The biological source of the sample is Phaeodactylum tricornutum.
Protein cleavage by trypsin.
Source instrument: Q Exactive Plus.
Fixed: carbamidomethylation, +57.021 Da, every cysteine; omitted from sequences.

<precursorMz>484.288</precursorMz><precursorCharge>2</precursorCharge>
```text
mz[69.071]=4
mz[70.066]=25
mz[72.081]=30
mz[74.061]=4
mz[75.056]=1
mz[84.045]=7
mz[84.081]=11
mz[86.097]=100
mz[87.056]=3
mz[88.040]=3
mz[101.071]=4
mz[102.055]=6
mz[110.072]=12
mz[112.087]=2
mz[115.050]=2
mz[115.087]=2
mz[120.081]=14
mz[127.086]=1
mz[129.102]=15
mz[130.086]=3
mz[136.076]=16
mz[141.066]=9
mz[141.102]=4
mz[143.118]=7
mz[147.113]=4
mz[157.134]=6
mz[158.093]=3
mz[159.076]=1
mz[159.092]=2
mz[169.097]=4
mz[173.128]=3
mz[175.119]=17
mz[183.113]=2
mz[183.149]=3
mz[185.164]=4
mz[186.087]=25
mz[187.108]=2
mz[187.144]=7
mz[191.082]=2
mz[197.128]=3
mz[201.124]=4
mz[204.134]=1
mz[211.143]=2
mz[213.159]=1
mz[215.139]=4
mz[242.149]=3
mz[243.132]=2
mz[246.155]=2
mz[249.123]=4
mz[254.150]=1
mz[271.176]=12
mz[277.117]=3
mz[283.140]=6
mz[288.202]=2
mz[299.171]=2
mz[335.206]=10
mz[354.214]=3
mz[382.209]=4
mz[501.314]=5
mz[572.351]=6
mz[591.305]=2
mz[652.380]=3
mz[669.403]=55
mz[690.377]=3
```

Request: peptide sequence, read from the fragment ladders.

The neutral mass of the precursor (m/z 484.288, 2+) is 966.561 Da.

y series, C-terminal end first, starting from the mass of water plus a proton (19.018):
y1 175.119: +156.101 = R
y2 288.202: +113.083 = L/I
y4 501.314: +213.112 = a gap that fits G + R, or N + V (order open)
y5 572.351: +71.037 = A
y6 669.403: +97.052 = P
From the last y ion to the whole peptide (MH+): 298.17 = residues not identified by this step

With a proton (1.007) as the starting point, the b ladder from the N-terminus reads:
b? 115.050: +114.043 = tentatively N, or G + G
b? 186.087: +71.037 = A
b? 299.171: +113.084 = L/I

These steps get as far as [114.043 Da]ALPA[213.112 Da]LR, leaving the gaps open. L = Leu or Ile.

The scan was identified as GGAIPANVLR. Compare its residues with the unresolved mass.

GG accounts for the 114.043 gap (calc. 114.043).
NV accounts for the 213.112 gap (calc. 213.111).
Its calculated mass is 966.561 Da, and the precursor gives 966.561.

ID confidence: firm
What each peak is:
  70.07 Imm-P
  72.08 Imm-V
  86.10 Imm-L/I
  87.06 a2
  112.09 Imm-R-NH3
  115.05 b2
  141.10 internal PA-CO
  158.09 a3
  169.10 internal PA
  175.12 y1
  183.15 internal IP-CO
  185.16 internal VL-CO
  186.09 b3
  211.14 internal IP
  213.16 internal VL
  242.15 internal GAI
  271.18 y2-NH3
  283.14 internal PAN
  288.20 y2
  299.17 b4
  335.21 y6²⁺
  382.21 internal PANV
  501.31 y4
  572.35 y5
  652.38 y6-NH3
  669.40 y6